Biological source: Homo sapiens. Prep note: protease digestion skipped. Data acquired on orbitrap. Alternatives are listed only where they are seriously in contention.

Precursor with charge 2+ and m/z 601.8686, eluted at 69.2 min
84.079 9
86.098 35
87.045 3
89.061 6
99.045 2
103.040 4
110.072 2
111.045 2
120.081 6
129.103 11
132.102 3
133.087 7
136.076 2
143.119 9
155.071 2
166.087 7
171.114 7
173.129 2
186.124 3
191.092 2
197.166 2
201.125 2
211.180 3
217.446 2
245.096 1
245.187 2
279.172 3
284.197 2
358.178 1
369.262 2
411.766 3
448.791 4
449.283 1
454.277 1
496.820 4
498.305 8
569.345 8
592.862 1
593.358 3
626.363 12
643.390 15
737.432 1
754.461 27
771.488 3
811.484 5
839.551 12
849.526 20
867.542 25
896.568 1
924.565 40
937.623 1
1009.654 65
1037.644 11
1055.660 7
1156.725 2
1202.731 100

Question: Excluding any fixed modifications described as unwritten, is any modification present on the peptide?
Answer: Modifications to report: none.

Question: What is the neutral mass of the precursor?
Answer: Subtract 1.00728 from the m/z and multiply the result by 2: 1201.723 Da.

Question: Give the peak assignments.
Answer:
1202.73	p
1009.65	a10
924.57	b9
86.10	imm L/I
754.46	b7
867.54	b8
849.53	b8-H2O
626.36	b6
839.55	a8
1037.64	b10
143.12	internal-IG-CO
498.31	b4
569.35	b5
171.11	internal-IG
166.09	y1
120.08	imm F
279.17	y2
593.36	p-NH3^2+
186.12	internal-GK
284.20	internal-IGI
369.26	b3
737.43	b7-NH3
449.28	y4
454.28	b9-NH3^2+
592.86	p-H2O^2+
896.57	a9

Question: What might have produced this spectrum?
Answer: RVLEAGKIGIF
Est. probability: 0.99

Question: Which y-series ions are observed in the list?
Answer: y1, y2 and y4.